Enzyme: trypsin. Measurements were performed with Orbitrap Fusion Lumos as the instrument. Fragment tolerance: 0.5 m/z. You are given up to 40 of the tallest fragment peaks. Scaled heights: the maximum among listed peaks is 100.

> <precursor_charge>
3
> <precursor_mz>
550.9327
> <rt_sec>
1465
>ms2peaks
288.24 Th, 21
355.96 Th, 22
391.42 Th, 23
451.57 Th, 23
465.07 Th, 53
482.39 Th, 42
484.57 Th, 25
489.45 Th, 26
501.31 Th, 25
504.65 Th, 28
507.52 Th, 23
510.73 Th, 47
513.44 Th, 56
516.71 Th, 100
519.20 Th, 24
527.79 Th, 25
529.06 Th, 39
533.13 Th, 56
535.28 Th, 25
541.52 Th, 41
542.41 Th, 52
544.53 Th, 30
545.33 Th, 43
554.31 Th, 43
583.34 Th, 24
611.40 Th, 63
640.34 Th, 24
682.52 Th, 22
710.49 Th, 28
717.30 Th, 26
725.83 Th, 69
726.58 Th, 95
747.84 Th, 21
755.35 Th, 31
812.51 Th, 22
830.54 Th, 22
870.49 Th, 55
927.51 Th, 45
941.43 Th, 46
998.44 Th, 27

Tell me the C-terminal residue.
R, arginine.

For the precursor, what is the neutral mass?
Evaluating 3 × (m/z − 1.00728) gives 1649.776 Da.

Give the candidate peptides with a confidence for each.
RPVDDGDDAVEH[Carbamidomethyl]LR
Probability: 90%
Alternative assignments: none in contention

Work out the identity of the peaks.
288.24 is y2; 355.96 is y5(2+); 391.42 is y6(2+); 482.39 is y3; 545.33 is prec-H2O(3+); 583.34 is b5; 611.40 is y4; 640.34 is b6; 682.52 is b12(2+); 710.49 is y5; 747.84 is y13(2+); 755.35 is b7; 870.49 is b8; 941.43 is b9

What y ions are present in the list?
y2, y3, y4, y5, y6 and y13.

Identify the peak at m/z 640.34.
The m/z 640.34 peak is b6, meaning the first 6 residues (RPVDDG), charge 1+.

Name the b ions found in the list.
b5, b6, b7, b8, b9 and b12.